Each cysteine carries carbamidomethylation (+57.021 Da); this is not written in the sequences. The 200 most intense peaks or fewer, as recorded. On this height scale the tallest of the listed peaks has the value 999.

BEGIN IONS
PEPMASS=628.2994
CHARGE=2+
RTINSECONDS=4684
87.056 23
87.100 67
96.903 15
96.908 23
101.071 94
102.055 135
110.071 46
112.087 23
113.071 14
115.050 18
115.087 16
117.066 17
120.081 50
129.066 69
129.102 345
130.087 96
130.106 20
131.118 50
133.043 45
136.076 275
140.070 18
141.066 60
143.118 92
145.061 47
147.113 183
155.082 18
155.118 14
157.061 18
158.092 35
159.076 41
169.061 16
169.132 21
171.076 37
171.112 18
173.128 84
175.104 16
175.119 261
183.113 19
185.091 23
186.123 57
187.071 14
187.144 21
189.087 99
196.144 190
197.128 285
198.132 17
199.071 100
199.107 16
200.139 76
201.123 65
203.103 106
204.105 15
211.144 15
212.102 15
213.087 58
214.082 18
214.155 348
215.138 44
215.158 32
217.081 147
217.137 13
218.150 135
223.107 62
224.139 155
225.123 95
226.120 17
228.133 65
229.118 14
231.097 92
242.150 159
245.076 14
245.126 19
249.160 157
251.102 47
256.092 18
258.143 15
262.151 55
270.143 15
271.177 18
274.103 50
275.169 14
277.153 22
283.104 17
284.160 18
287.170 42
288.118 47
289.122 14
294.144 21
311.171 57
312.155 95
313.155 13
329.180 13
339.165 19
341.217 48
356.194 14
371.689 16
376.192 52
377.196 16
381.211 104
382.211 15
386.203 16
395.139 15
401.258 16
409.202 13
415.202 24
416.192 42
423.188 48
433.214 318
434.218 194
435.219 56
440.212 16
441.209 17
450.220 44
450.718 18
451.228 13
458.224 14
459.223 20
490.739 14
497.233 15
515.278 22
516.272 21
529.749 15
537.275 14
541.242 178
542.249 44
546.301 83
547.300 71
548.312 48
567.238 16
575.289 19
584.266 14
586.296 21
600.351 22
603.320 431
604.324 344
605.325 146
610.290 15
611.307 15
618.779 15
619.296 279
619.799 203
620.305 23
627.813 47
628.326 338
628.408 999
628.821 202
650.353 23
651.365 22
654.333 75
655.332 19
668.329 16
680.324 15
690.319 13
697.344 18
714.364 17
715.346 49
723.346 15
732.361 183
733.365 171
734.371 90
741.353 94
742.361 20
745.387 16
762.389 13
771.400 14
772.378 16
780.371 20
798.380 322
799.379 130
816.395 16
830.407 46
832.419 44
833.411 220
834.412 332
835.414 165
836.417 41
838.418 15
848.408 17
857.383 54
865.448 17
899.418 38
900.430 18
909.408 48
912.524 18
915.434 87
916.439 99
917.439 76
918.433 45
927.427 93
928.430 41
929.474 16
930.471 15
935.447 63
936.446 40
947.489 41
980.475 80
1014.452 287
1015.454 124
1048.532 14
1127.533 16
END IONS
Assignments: 147.113 y_1 +K; 218.150 y_2 +A; 381.211 y_3 +Y; 541.242 y_4 +C; 654.333 y_5 +L; 741.353 y_6 +S; 798.380 y_7 +G; 927.427 y_8 +E; 1014.452 y_9 +S; 1127.533 y_10 +L; 242.150 b_2 +QL; 329.180 b_3 +S; 458.224 b_4 +E; 129.102 y_1-H2O; 130.087 y_1-NH3; 200.139 y_2-H2O; 201.123 y_2-NH3; 723.346 y_6-H2O; 780.371 y_7-H2O; 909.408 y_8-H2O; 224.139 b_2-H2O; 225.123 b_2-NH3; 311.171 b_3-H2O; 312.155 b_3-NH3; 440.212 b_4-H2O; 497.233 b_5-H2O; 584.266 b_6-H2O; 697.344 b_7-H2O; 857.383 b_8-H2O; 101.071 a_1; 214.155 a_2; 619.296 precursor-H2O 2+; 256.092 internal SEG-H2O; 258.143 internal GSL; 274.103 internal SEG; 395.139 internal CYA; 102.055 imm E; 133.043 imm C(cam); 136.076 imm Y; 130.106 y_1-H2O isotope; 215.158 a_2 isotope; 313.155 b_3-NH3 isotope; 542.249 y_4 isotope; 619.799 precursor-H2O 2+ isotope; 620.305 precursor-H2O 2+ 2nd isotope; 655.332 y_5 isotope; 742.361 y_6 isotope; 799.379 y_7 isotope; 928.430 y_8 isotope; 1015.454 y_9 isotope
Best match: QLSEGSLCYAK (fairly confident)
Modified residues: only the fixed ones | Theoretical neutral mass: 1254.5914 Da | Precursor error: -5.7 ppm | Intensity explained: 34% | Bond coverage: 10 of 10 | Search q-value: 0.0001 | Measured neutral mass: 1254.584 Da
Apparently also in the isolation window: TGKIDTSGSSITEGIGNSR/3 at m/z 627.32, with 159.076 b_2; 175.119 y_1; 262.151 y_2; 287.170 b_3; 376.192 y_3; 433.214 y_4; 515.278 b_5; 546.301 y_5; 603.320 y_6; 732.361 y_7; 833.411 y_8

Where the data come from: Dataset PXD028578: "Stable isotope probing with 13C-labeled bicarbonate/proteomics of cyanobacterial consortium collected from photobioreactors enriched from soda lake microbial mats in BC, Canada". Experimental condition: organism: cyanobacterial consortium (Candidatus Phormidium alkaliphilum with heterotrophic bacteria); material: cell pellet; treatment: 13C-bicarbonate (2% 13C); setting: stirred photobioreactor, 16:8 h light:dark. Protein digestion was performed with trypsin. Instrument and fragmentation method: Q Exactive, HCD.